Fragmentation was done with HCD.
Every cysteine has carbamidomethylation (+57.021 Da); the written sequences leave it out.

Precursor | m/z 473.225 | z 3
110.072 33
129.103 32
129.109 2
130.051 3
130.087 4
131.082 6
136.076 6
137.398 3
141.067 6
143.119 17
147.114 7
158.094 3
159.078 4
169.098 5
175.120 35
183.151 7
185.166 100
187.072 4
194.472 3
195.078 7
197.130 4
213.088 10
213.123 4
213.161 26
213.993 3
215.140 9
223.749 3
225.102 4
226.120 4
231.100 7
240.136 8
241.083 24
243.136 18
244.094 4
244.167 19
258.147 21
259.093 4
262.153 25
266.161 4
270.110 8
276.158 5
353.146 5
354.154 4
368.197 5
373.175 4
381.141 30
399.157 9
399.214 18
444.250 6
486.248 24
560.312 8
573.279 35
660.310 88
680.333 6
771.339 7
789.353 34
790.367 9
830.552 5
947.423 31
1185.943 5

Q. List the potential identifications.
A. VLEEGTESSSHSR
Confidence: high, 99%

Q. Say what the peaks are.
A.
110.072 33 imm(H)
129.103 32 unassigned
129.109 2 unassigned
130.051 3 unassigned
130.087 4 unassigned
131.082 6 int. GT-CO
136.076 6 unassigned
137.398 3 unassigned
141.067 6 int. GT-H2O
143.119 17 unassigned
147.114 7 unassigned
158.094 3 y_1-NH3
159.078 4 int. GT
169.098 5 unassigned
175.120 35 y_1
183.151 7 unassigned
185.166 100 a_2
187.072 4 int. EG
194.472 3 unassigned
195.078 7 unassigned
197.130 4 unassigned
213.088 10 int. TE-H2O
213.123 4 unassigned
213.161 26 b_2
213.993 3 unassigned
215.140 9 int. LE-CO
223.749 3 unassigned
225.102 4 int. SH
226.120 4 unassigned
231.100 7 int. TE
240.136 8 unassigned
241.083 24 int. EE-H2O
243.136 18 int. LE
244.094 4 unassigned
244.167 19 unassigned
258.147 21 unassigned
259.093 4 int. EE
262.153 25 y_2
266.161 4 unassigned
270.110 8 unassigned
276.158 5 unassigned
353.146 5 unassigned
354.154 4 unassigned
368.197 5 unassigned
373.175 4 unassigned
381.141 30 unassigned
399.157 9 unassigned
399.214 18 y_3
444.250 6 unassigned
486.248 24 y_4
560.312 8 unassigned
573.279 35 y_5
660.310 88 y_6
680.333 6 unassigned
771.339 7 y_7-H2O
789.353 34 y_7
790.367 9 unassigned
830.552 5 unassigned
947.423 31 y_9
1185.943 5 unassigned

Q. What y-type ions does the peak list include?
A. y1, y2, y3, y4, y5, y6, y7 and y9.

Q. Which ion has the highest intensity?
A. m/z 185.166 corresponds to a_2, i.e. the first 2 residues (VL), charge 1+, minus CO.